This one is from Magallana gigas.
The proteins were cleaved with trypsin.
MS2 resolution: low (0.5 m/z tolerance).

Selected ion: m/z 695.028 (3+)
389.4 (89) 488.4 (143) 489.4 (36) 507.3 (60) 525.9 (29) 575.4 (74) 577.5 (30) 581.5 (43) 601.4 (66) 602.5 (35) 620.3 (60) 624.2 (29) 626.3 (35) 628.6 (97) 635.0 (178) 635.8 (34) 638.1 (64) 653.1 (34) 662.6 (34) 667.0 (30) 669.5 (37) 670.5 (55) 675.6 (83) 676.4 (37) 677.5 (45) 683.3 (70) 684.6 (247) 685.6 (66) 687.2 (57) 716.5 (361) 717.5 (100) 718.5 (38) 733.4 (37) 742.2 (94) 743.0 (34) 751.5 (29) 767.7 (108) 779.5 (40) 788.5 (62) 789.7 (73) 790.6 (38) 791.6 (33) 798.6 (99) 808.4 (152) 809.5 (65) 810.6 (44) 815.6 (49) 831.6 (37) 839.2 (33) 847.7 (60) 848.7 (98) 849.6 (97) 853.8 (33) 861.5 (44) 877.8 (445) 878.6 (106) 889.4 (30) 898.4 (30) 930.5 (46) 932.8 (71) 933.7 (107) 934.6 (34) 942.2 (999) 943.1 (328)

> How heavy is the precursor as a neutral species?
Take the m/z, subtract 1.00728, multiply what remains by 3, and you get 2082.062 Da.

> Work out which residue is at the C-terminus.
Arginine, i.e. R.

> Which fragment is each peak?
- 389.4: y3 +TIR
- 488.4: y4 +V
- 601.4: y5 +L
- 716.5: y6 +D
- 815.6: y7 +V
- 767.7: y13^2
- 877.8: y15^2 +GY
- 942.2: y16^2 +E
- 628.6: y16^3
- 779.5: b7
- 635.0: b11^2
- 684.6: b12^2 +V
- 742.2: b13^2 +D
- 675.6: b12-H2O^2
- 798.6: b14^2 or y7-NH3
- 489.4: y4 13C
- 602.5: y5 13C
- 717.5: y6 13C

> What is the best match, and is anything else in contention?
SIEGYKTPYNDVDLVTIR (99%)

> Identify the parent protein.
Isocitrate dehydrogenase [NAD] subunit, mitochondrial (A0A8W8HLL3), residues 130 to 147 (other genes whose proteins hold it: 5).

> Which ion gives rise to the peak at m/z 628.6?
The m/z 628.6 peak is y16^3, meaning the last 16 residues (EGYKTPYNDVDLVTIR), charge 3+.

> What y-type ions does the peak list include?
y3, y4, y5, y6, y7, y13, y15 and y16.